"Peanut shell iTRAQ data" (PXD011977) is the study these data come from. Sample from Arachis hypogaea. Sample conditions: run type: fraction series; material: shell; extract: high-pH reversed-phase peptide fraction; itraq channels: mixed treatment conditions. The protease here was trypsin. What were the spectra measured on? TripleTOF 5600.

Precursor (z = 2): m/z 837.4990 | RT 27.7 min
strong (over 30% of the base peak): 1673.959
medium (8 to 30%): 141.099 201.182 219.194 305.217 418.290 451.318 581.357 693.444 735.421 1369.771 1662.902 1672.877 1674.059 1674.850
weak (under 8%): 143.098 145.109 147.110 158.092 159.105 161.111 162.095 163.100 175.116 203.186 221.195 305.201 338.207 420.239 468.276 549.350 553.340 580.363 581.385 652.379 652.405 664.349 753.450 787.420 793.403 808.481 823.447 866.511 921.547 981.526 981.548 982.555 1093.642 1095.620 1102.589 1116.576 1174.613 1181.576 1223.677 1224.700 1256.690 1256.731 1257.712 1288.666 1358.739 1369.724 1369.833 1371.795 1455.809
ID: [+304.2054]-LYATIDLEK[+304.2054] (very high)
Calculated mass: 1672.9861 Da
Precursor mass error: -1.6 ppm
Explained intensity: 26%
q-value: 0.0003
Neutral mass: 1672.983 Da
Residues the ladder does not order: none
Fragment matches:
b1 418.290
y1 451.318
y2 580.363
b2 581.357
b3 652.405
y3 693.444
b4-H2O 735.421
b4 753.450
y4 808.481
y5 921.547
b6 981.548
y7 1093.642
b8 1223.677
y8 1256.690